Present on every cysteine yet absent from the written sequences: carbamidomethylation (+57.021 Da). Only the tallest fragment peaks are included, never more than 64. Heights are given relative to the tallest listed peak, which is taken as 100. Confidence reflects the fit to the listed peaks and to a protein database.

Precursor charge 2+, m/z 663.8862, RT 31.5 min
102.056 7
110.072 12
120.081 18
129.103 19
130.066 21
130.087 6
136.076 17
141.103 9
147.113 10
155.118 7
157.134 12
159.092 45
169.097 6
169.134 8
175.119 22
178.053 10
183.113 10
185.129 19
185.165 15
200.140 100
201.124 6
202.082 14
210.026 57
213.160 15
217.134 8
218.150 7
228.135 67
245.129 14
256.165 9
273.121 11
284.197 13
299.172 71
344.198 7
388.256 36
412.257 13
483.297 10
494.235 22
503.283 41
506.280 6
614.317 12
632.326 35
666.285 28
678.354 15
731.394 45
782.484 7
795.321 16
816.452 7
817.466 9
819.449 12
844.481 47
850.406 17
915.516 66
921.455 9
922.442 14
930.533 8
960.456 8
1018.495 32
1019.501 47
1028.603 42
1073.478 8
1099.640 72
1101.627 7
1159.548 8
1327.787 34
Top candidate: NIALALVEN[Deamidated]GLAK - confident
PTMs: deamidation on N9 | Calculated mass: 1325.7555 Da | Precursor error: +1.8 ppm | Explained intensity: 57% | Bonds covered: 10 of 12 | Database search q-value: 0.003 | From protein: Nuclease domain containing protein (ACA1_023820, L8GSF0) | Residues: 576-588 | Measured neutral mass: 1325.758 Da
Fragment ions: {"102.056": "immonium E", "129.103": "y1-H2O", "130.087": "y1-NH3", "147.113": "y1", "157.134": "int(IA-CO)", "185.129": "int(IA)", "185.165": "int(LV-CO)", "200.140": "a2", "201.124": "y2-NH3", "213.160": "int(LV)", "218.150": "y2", "228.135": "b2", "256.165": "int(ALA)", "284.197": "int(ALV)", "299.172": "b3", "388.256": "y4", "412.257": "b4", "483.297": "b5", "503.283": "y5", "614.317": "y6-H2O", "632.326": "y6", "731.394": "y7", "844.481": "y8", "915.516": "y9", "1028.603": "y10", "1099.640": "y11"}

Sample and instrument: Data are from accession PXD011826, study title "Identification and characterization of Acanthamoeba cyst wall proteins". Organism of origin: Acanthamoeba castellanii str. Neff. Experimental condition: strain: Neff; material: purified mature cyst walls. Enzymatic digestion was performed using trypsin.